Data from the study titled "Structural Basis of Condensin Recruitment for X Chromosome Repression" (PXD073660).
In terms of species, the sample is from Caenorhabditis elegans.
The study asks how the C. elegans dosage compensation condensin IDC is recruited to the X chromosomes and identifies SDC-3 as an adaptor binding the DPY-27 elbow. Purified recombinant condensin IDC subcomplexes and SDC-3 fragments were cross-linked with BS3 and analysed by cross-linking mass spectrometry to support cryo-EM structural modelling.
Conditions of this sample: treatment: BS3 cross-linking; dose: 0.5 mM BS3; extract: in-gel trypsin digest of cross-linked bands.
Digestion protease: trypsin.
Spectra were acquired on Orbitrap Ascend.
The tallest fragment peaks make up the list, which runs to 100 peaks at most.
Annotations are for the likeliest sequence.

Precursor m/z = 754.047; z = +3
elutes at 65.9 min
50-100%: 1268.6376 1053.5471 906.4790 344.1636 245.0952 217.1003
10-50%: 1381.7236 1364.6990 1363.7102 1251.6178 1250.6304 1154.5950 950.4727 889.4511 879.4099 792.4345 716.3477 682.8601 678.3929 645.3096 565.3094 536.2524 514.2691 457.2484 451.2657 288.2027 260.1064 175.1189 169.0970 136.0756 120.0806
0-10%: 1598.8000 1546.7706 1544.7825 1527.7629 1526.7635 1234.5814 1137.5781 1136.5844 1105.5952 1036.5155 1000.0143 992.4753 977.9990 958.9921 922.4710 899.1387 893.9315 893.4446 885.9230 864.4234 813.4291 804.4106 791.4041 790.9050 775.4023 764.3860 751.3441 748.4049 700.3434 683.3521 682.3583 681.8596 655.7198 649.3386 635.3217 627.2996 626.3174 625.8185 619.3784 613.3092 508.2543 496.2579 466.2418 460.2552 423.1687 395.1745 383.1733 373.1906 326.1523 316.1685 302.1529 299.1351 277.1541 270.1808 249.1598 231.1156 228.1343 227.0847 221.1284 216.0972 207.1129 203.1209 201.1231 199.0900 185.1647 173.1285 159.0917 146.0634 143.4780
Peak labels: y1 +R = 175.1189, y2 +L = 288.2027, y3 +Y = 451.2657, y4 +N = 565.3094, y5 +L = 678.3929, y6 +N = 792.4345, y7 +N = 906.4790, y8 +F = 1053.5471, y9 +T = 1154.5950, y10 +N = 1268.6376, y11 +L = 1381.7236, y12 +Y = 1544.7825, y16²⁺ = 958.9921, b2 +[Delta:H(2)C(2)]-AM[Oxidation] = 245.0952, b3 +V = 344.1636, b4 +I = 457.2484, b5 +G = 514.2691, b6 +M = 645.3096, b7 +A = 716.3477, b8 +Y = 879.4099, y6-NH3 = 775.4023, y7-NH3 = 889.4511, y8-NH3 = 1036.5155, y9-H2O = 1136.5844, y9-NH3 = 1137.5781, y10-H2O = 1250.6304, y10-NH3 = 1251.6178, y10-H2O²⁺ = 625.8185, y11-H2O = 1363.7102, y11-NH3 = 1364.6990, y11-H2O²⁺ = 682.3583, y12-H2O = 1526.7635, y12-NH3 = 1527.7629, y12-NH3²⁺ = 764.3860, y13-NH3 = 1598.8000, y15-H2O²⁺ = 893.4446, y15-NH3²⁺ = 893.9315, y16-NH3²⁺ = 950.4727, y17-NH3²⁺ = 1000.0143, b2-H2O = 227.0847, b3-H2O = 326.1523, b5-H2O = 496.2579, b6-H2O = 627.2996, a2 = 217.1003, a3 = 316.1685, int. NT = 216.0972, int. LN = 228.1343, int. YL-CO = 249.1598, int. GMA = 260.1064, int. VIG = 270.1808, int. YL = 277.1541, int. IGM = 302.1529, int. IGMA = 373.1906, int. GMAY = 423.1687, imm. F = 120.0806, imm. Y = 136.0756, y10-H2O²⁺+i = 626.3174, y11-H2O²⁺+i = 682.8601
What it could be:
1) [Delta:H(2)C(2)]-AM[Oxidation]VIGMAYLNTFNNLNYLR	strong, 85%
Modifications: an acetaldehyde adduct on the N-terminus and oxidation on M2
Bond coverage: 17 of 18
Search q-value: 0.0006
Organism: Caenorhabditis elegans
Residues whose order the peaks leave open: A1-M2